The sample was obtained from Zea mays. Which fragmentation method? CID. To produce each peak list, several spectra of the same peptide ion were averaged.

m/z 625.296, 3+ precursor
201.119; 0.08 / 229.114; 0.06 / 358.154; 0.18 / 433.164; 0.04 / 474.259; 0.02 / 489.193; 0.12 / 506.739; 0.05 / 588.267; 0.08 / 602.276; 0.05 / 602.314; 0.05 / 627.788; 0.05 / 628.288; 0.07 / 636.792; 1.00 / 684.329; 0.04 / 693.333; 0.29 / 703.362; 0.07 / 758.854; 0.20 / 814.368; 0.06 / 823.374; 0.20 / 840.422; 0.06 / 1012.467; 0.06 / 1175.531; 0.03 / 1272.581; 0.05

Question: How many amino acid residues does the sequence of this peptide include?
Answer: It has 16 residues.

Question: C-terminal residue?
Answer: It is arginine (R).

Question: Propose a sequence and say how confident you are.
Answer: DLEMLPYGDHTQIGER
Confidence: 0.99

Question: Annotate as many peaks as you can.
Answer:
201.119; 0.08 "a2" / 229.114; 0.06 "b2" / 358.154; 0.18 "b3" / 433.164; 0.04 "int(PYGD)" / 474.259; 0.02 "y4" / 489.193; 0.12 "b4" / 506.739; 0.05 "y9++" / 588.267; 0.08 "y10++" / 602.276; 0.05 "b5" / 602.314; 0.05 "y5" / 627.788; 0.05 "?" / 628.288; 0.07 "y11-NH3++" / 636.792; 1.00 "?" / 684.329; 0.04 "y12-H2O++" / 693.333; 0.29 "y12++" / 703.362; 0.07 "y6" / 758.854; 0.20 "y13++" / 814.368; 0.06 "y14-H2O++" / 823.374; 0.20 "y14++" / 840.422; 0.06 "y7" / 1012.467; 0.06 "y9" / 1175.531; 0.03 "y10" / 1272.581; 0.05 "?"